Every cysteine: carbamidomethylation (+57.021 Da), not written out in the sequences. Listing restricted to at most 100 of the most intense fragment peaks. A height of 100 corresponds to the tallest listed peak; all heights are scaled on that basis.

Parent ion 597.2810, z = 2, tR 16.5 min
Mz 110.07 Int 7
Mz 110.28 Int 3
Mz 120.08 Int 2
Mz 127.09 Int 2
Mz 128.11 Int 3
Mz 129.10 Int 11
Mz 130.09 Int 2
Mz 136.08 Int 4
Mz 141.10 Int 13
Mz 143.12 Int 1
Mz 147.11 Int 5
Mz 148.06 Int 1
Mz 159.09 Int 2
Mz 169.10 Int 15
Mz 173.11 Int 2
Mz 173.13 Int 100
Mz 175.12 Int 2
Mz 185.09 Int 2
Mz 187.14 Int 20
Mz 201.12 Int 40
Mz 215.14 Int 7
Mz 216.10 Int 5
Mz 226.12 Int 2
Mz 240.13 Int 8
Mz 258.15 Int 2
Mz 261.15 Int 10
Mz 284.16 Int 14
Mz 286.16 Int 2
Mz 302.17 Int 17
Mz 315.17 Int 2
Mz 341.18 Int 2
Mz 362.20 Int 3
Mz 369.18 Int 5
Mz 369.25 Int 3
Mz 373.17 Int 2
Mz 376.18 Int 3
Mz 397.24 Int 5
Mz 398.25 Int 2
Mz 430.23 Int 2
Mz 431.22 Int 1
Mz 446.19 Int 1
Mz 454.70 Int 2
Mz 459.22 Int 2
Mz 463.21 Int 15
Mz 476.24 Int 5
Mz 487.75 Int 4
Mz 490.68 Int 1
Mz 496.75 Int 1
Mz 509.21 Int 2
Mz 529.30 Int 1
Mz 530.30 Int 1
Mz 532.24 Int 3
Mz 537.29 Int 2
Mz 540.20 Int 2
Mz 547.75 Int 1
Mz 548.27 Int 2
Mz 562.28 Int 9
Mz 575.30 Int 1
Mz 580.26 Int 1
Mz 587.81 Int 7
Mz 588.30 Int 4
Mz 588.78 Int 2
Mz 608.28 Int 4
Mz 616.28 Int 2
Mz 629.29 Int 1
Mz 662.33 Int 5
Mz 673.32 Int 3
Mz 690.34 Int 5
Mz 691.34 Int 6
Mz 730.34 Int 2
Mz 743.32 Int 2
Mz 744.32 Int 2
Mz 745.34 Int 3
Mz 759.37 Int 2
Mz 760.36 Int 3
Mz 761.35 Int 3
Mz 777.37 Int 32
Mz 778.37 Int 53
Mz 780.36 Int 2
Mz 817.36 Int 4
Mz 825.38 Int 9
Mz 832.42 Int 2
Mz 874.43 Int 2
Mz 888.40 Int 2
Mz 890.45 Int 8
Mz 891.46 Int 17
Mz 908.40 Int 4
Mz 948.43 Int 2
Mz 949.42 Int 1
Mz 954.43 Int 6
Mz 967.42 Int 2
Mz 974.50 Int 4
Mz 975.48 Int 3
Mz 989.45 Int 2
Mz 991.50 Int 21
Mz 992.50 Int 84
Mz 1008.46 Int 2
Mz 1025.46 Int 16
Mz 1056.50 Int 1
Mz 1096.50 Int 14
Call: PAAEYWNSQK
Chance of being right: 0.99
Alternatives: n/a
Mods: none
Elemental formula: C54H76N14O17
Monoisotopic mass: 1192.5513 Da
Precursor mass error: -3.2 ppm
Protein: HLA class II histocompatibility antigen, DP beta 1 chain (HLA-DPB1, P04440)
Protein's organism: Homo sapiens
Order not shown by the fragments: S8-Q9
Fragment matches: y1-H2O+ at 129.10; y1-NH3+ at 130.09; immonium Y at 136.08; a2+ at 141.10; y1+ at 147.11; immonium W at 159.09; b2+ at 169.10; b3+ at 240.13; y2-NH3+ at 258.15; a4+ at 341.18; y3+ at 362.20; b4+ at 369.18; y4-NH3+ at 459.22; y4+ at 476.24; b5+ at 532.24; y6+ at 825.38; y7+ at 954.43; y8+ at 1025.46; y9+ at 1096.50

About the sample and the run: Source species: Homo sapiens. Sample conditions: material: colon biopsy tissue; clinical group: severe ulcerative colitis; treatment: none (no infliximab history). The peptides result from digestion with trypsin. Mass spectrometer Orbitrap Exploris 480, fragmentation HCD.